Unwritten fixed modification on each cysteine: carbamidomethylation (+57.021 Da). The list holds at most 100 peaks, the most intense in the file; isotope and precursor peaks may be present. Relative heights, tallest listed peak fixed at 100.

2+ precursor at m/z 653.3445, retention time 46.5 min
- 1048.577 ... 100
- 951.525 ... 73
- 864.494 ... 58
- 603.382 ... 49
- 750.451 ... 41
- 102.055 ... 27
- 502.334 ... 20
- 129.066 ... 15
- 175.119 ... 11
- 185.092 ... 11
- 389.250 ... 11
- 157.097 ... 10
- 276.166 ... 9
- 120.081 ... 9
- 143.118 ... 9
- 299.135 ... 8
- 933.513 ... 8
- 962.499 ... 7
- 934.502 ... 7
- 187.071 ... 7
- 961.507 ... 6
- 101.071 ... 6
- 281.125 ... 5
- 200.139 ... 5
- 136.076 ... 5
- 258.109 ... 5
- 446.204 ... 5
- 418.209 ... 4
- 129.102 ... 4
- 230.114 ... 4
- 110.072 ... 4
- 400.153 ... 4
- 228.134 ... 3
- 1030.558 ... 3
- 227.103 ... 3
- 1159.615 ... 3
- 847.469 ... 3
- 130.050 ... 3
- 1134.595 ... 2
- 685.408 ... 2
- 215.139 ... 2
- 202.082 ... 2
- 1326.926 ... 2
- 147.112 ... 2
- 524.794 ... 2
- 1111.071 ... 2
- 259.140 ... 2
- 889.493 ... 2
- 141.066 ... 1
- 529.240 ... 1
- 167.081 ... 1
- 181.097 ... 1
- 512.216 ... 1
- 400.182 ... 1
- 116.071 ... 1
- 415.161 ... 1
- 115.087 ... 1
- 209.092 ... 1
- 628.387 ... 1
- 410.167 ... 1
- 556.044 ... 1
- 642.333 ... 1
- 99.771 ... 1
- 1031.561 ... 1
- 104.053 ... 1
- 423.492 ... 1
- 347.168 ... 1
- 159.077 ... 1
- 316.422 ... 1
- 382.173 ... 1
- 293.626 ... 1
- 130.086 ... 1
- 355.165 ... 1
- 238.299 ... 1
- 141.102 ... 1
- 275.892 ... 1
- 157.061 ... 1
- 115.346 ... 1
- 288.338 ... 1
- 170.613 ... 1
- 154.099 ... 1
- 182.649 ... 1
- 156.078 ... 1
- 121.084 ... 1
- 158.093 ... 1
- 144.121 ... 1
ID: AGEPSNFTLITR - high
Elemental formula: C57H92N16O19 | Theoretical neutral mass: 1304.6725 Da | Intensity explained: 85% | Bonds covered: 10 of 11 | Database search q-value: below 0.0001 | Observed mass: 1304.674 Da
What each peak is:
- 101.07: a2
- 102.06: immonium E
- 120.08: immonium F
- 121.08: immonium F iso1
- 129.07: b2
- 157.10: int(PS-CO)
- 158.09: y1-NH3
- 159.08: int(GE-CO)
- 167.08: int(PS-H2O)
- 175.12: y1
- 185.09: int(PS)
- 187.07: int(GE)
- 202.08: int(SN)
- 209.09: int(EP-H2O)
- 215.14: int(TL)
- 227.10: int(EP)
- 230.11: a3
- 258.11: b3
- 259.14: y2-NH3
- 276.17: y2
- 281.13: int(PSN-H2O)
- 299.14: int(PSN)
- 355.17: b4
- 389.25: y3
- 446.20: int(PSNF)
- 502.33: y4
- 524.79: y9++
- 603.38: y5
- 750.45: y6
- 847.47: y7-NH3
- 864.49: y7
- 933.51: y8-H2O
- 934.50: y8-NH3
- 951.53: y8
- 1030.56: y9-H2O
- 1031.56: y9-H2O iso1
- 1048.58: y9
- 1159.62: y10-H2O

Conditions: The sample derives from Schistosoma mansoni. Protease: trypsin.